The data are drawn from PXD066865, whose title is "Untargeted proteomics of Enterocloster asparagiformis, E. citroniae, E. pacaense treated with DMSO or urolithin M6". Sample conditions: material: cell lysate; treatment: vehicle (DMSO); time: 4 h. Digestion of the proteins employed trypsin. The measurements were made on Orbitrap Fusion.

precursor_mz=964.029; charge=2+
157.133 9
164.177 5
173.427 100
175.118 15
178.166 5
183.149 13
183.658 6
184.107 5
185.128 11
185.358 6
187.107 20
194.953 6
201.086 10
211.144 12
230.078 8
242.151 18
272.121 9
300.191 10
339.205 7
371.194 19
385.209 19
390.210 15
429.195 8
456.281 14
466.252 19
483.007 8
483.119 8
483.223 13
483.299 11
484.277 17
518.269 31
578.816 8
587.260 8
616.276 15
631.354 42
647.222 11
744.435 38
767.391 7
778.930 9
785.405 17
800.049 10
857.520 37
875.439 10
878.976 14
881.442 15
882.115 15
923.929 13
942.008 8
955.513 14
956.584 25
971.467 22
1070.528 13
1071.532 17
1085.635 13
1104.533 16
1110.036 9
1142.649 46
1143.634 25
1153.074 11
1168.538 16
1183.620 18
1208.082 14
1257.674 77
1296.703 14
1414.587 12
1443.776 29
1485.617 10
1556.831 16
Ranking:
1. VAAELK[+58.0055]DGEVLLLQNTR [fair]
Measured neutral mass: 1926.043 Da
What each peak is:
mz,ion
1257.674,y11
1142.649,y10
631.354,y5
744.435,y6
857.520,y7
518.269,y4
1443.776,y12
956.584,y8
971.467,b9
371.194,b4
385.209,int(AAEL)
1183.620,b11
242.151,b3
785.405,b7
484.277,b5
1071.532,b10 isotope
175.118,y1
390.210,y3
878.976,y15(2+)
456.281,a5
1296.703,b12
955.513,prec-NH3(2+)
1085.635,y9
1070.528,b10
201.086,int(AE)
300.191,int(LK[+58.0055])
778.930,y13(2+)
272.121,int(AAE)
767.391,b7-H2O